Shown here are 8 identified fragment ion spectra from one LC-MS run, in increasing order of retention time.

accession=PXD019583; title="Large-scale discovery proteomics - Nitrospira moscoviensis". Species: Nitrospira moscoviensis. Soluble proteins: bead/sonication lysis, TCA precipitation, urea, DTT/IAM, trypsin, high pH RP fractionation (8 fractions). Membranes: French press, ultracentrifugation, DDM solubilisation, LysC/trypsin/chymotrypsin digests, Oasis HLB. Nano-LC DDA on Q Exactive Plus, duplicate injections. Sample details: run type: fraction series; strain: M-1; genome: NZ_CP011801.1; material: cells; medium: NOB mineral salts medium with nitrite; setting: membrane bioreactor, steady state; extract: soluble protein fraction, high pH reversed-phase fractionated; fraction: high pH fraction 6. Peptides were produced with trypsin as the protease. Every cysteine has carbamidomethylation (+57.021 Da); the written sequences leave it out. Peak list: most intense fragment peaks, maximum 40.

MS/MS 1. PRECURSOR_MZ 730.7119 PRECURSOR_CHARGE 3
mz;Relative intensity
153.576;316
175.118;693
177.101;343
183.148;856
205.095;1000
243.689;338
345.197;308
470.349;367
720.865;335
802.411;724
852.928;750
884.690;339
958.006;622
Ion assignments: 175.118 y1; 177.101 a2; 205.095 b2; 802.411 y14^2+; 852.928 y15^2+; 958.006 y17^2+
Call: FGAPLTFQTGGHKETVESKR (0.90)
Modified residues: none; Intensity explained: 59%; Organism: Nitrospira moscoviensis

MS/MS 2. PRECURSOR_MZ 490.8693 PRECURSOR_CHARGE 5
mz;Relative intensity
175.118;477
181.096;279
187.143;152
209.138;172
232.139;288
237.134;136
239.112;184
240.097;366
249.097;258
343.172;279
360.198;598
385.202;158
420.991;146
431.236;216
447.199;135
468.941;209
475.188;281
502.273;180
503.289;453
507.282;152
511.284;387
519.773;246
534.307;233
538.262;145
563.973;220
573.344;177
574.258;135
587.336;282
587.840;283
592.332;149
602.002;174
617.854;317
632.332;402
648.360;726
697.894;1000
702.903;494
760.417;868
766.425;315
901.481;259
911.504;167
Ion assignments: 175.118 y1; 209.138 internal HV-CO; 232.139 y2; 237.134 internal HV; 343.172 y3-NH3; 360.198 y3; 431.236 y4; 475.188 b4-H2O; 502.273 y5; 511.284 y14^3+; 519.773 b9-H2O^2+; 534.307 y10^2+; 574.258 b5-H2O; 648.360 y12^2+; 697.894 y13^2+; 766.425 y14^2+; 901.481 b8-H2O; 911.504 y9
Call: EPEHVTLIHVIDRPAIQAAQGR (0.90)
Modified residues: none; Intensity explained: 50%; Organism: Nitrospira moscoviensis

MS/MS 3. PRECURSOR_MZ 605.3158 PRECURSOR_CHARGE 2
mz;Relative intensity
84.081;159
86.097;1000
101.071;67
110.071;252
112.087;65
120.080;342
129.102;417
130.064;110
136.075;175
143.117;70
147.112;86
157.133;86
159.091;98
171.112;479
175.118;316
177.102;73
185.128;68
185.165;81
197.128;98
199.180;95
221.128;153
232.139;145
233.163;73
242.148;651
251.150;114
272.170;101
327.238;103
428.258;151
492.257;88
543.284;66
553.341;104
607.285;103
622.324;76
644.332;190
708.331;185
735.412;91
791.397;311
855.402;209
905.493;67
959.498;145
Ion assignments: 86.097 imm. L/I; 112.087 imm. R-NH3; 120.080 imm. F; 143.117 a2; 157.133 internal AL-CO; 171.112 b2; 175.118 y1; 185.128 internal AL; 242.148 b3; 428.258 y4-CH4SO; 492.257 y4; 543.284 y5-CH4SO; 607.285 y5; 644.332 y6-CH4SO; 708.331 y6; 791.397 y7-CH4SO; 855.402 y7
Call: LGALFTDAM[Oxidation]VR (0.99)
Modified residues: oxidation on M9; Intensity explained: 60%; Organism: Nitrospira moscoviensis

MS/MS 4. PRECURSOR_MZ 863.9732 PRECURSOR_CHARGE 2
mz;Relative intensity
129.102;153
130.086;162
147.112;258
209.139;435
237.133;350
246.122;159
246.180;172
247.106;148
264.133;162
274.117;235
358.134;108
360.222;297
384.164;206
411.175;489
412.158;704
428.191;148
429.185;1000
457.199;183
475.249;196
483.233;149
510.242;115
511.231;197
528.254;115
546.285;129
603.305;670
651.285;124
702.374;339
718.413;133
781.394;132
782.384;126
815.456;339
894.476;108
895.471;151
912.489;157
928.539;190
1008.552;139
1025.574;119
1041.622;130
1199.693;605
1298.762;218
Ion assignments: 129.102 y1-H2O; 130.086 y1-NH3; 147.112 y1; 209.139 internal HV-CO; 237.133 internal HV; 246.180 y2; 264.133 a2; 274.117 b2-H2O; 358.134 internal GADN; 360.222 y3; 411.175 b3-H2O; 412.158 b3-NH3; 429.185 b3; 475.249 y4; 510.242 b4-H2O; 511.231 b4-NH3; 528.254 b4; 546.285 y5; 603.305 y6; 702.374 y7; 718.413 y14^2+; 781.394 b7-H2O; 782.384 b7-NH3; 815.456 y8; 894.476 b8-H2O; 912.489 b8; 928.539 y9; 1008.552 b9-NH3; 1025.574 b9; 1041.622 y10; 1199.693 y12; 1298.762 y13
Call: QYHVGTLILVGADNVK (0.99)
Modified residues: none; Intensity explained: 87%; Organism: Nitrospira moscoviensis

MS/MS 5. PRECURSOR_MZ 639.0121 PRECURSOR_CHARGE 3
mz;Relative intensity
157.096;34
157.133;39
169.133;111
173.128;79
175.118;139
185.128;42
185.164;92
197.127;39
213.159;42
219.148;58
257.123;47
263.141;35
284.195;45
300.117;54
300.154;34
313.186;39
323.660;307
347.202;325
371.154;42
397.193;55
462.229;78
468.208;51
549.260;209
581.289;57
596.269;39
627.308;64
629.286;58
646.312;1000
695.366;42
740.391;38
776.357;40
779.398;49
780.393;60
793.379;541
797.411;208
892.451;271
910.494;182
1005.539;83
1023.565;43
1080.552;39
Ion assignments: 157.133 a2; 175.118 y1; 185.128 b2; 185.164 internal LV-CO; 213.159 internal LV; 257.123 internal QQ; 284.195 internal LGL; 300.117 internal PSD; 300.154 internal GEL; 313.186 b3; 323.660 y6^2+; 347.202 y3; 371.154 internal PSDA; 397.193 y7^2+; 462.229 y4; 549.260 y5; 627.308 b6; 629.286 y6-NH3; 646.312 y6; 740.391 b7; 776.357 y7-NH3; 779.398 b8-H2O; 793.379 y7; 797.411 b8; 892.451 y8; 910.494 b9; 1005.539 y9
Call: LAQQGELGLLVFPSDATR (0.99)
Modified residues: none; Intensity explained: 86%; Organism: Nitrospira moscoviensis

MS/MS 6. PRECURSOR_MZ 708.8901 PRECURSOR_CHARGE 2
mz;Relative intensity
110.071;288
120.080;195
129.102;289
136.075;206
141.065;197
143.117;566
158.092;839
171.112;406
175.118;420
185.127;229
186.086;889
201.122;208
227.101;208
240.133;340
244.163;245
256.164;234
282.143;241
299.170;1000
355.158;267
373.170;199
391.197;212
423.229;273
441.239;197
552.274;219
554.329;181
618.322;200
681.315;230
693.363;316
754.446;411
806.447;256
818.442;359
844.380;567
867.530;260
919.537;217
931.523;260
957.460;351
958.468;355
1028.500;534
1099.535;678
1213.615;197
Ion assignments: 129.102 y1-H2O; 143.117 a2; 171.112 b2; 244.163 y2; 355.158 b4-H2O; 373.170 b4; 391.197 y3; 554.329 y5-CH4SO; 618.322 y5; 754.446 y7-CH4SO; 818.442 y7; 867.530 y8-CH4SO; 931.523 y8
Call: GLDSLLSIVQM[Oxidation]PK (0.99)
Modified residues: oxidation on M11; Intensity explained: 28%; Organism: Nitrospira moscoviensis

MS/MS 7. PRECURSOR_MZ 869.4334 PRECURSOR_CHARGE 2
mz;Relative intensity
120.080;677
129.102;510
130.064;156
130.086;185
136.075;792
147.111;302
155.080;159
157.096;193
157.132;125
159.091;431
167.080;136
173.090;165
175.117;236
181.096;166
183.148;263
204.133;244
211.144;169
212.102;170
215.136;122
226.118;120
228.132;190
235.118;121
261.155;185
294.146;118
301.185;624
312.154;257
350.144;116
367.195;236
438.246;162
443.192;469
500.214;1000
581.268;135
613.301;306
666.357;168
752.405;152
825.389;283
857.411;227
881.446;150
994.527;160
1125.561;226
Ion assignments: 129.102 y1-H2O; 130.086 y1-NH3; 147.111 y1; 155.080 internal PG; 204.133 y2; 228.132 internal NL; 235.118 internal HP; 294.146 b3-H2O; 301.185 y3; 312.154 b3; 438.246 y4; 443.192 b4; 500.214 b5; 613.301 b6; 752.405 y7; 857.411 b8; 881.446 y8; 994.527 y9; 1125.561 y10
Call: [Gln->pyro-Glu]-QSIMGLMLESNLHPGK (0.99)
Modified residues: cyclisation to pyroglutamate on the N-terminus; Intensity explained: 52%; Organism: Nitrospira moscoviensis

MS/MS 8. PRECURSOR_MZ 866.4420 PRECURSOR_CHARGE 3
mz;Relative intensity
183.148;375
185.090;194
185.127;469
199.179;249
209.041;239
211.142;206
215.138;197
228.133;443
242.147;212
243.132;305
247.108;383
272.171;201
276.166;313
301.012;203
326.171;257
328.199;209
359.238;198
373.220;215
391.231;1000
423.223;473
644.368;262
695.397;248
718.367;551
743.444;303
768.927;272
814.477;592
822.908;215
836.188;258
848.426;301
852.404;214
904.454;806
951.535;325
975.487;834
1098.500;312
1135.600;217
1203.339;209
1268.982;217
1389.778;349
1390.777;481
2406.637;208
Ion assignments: 228.133 internal VAG; 242.147 internal AVA; 247.108 b2; 326.171 internal PVE; 644.368 y6; 695.397 y13^2+; 743.444 y7; 768.927 y14^2+; 814.477 y8; 951.535 y9; 1389.778 y13; 1390.777 y13 13C
Call: VM[Oxidation]QECNIGLFPVELHAVAGLVER (0.90)
Modified residues: oxidation on M2; Intensity explained: 31%; Organism: Nitrospira moscoviensis